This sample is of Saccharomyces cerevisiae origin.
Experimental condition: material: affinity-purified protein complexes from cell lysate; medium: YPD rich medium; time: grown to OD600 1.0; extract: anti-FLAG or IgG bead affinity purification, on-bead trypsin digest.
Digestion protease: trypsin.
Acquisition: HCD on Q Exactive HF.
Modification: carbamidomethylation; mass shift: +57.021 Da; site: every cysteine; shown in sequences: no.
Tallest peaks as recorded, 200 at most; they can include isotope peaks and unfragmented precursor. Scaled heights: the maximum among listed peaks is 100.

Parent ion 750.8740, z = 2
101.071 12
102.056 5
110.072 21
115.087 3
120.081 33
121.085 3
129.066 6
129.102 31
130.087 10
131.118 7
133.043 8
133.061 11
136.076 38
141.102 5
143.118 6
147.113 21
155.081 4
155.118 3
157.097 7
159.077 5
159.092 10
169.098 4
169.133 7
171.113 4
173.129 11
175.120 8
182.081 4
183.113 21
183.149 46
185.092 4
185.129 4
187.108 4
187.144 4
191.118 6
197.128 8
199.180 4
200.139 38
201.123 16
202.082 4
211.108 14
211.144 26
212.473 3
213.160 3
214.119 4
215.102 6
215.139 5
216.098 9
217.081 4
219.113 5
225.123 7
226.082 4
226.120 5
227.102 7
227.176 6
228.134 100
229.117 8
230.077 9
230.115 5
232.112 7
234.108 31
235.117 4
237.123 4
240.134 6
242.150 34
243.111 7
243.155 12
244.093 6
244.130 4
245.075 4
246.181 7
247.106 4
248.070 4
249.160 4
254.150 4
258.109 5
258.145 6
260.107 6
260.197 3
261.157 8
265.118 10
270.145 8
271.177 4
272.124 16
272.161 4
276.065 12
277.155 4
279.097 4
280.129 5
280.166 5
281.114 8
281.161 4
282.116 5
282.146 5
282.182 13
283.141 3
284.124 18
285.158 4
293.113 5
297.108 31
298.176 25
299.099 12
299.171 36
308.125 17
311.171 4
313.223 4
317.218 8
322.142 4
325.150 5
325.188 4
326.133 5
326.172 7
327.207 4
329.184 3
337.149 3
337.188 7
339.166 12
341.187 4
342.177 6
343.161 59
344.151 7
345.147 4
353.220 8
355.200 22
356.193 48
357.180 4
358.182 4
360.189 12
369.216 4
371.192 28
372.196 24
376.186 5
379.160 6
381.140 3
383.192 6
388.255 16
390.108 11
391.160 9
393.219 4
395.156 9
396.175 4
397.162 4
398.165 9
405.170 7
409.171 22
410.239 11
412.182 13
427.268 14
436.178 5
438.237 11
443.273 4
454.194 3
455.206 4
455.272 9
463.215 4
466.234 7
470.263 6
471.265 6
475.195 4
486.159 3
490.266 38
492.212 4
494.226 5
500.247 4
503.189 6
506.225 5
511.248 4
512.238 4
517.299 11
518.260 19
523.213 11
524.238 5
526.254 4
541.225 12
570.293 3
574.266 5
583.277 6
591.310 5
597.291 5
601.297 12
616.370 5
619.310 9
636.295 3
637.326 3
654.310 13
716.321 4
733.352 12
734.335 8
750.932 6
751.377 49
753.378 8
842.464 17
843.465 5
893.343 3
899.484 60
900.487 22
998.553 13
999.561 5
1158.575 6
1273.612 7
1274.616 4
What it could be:
1. LNDCVGPEVEAAVK: high, 99%
Modified residues: only the fixed ones
Calculated monoisotopic mass: 1499.7290 Da
Share of listed intensity explained: 31%
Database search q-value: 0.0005
Measured neutral mass: 1499.733 Da
Specificity: one end was not made by the enzyme
Order not shown by the fragments: L1-N2, P7-E8
Peak annotations: imm. E at 102.056, y1-H2O at 129.102, y1-NH3 at 130.087, imm. C(cam) at 133.043, y1 at 147.113, a2 at 200.139, b2-NH3 at 211.108, b2 at 228.134, internal-AAV at 242.150, internal-AAV 13C at 243.155, y2 at 246.181, internal-VGP at 254.150, internal-EAA at 272.124, internal-GPE at 284.124, y3 at 317.218, b3-H2O at 325.150, b3-NH3 at 326.133, internal-PEV at 326.172, b3 at 343.161, internal-VEAA at 371.192, internal-VGPE at 383.192, y4 at 388.255, internal-NDC at 390.108, a4 at 475.195, b4 at 503.189, y5 at 517.299, internal-PEVEA at 526.254, internal-PEVEAA at 597.291, y6 at 616.370, y8 at 842.464, y8 13C at 843.465, y9 at 899.484, y9 13C at 900.487, y10 at 998.553, y10 13C at 999.561, y11 at 1158.575, y12 at 1273.612, y12 13C at 1274.616